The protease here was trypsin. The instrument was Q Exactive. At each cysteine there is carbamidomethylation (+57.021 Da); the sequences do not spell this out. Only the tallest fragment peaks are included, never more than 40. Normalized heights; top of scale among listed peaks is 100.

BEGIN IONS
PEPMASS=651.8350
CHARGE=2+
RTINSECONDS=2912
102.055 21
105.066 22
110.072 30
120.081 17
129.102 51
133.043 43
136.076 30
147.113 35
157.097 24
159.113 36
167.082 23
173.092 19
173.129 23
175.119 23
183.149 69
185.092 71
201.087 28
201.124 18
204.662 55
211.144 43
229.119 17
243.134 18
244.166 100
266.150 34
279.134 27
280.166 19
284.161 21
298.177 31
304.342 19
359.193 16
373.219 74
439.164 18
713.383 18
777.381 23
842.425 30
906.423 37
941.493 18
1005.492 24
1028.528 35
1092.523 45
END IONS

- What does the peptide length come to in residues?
  Peptide length = 12 residues.

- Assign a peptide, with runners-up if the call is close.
  LPSVEVM(+15.99)EGTPK
Estimated probability: 0.99

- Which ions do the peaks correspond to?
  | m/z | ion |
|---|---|
| 102.06 | imm E |
| 129.10 | y1-H2O+ |
| 147.11 | y1+ |
| 183.15 | a2+ |
| 211.14 | b2+ |
| 244.17 | y2+ |
| 266.15 | int(PSV-H2O) |
| 280.17 | b3-H2O+ |
| 284.16 | int(PSV) |
| 298.18 | b3+ |
| 713.38 | y7-CH4SO+ |
| 777.38 | y7+ |
| 842.43 | y8-CH4SO+ |
| 906.42 | y8+ |
| 941.49 | y9-CH4SO+ |
| 1005.49 | y9+ |
| 1028.53 | y10-CH4SO+ |
| 1092.52 | y10+ |

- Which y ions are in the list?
  y1, y2, y7, y8, y9 and y10.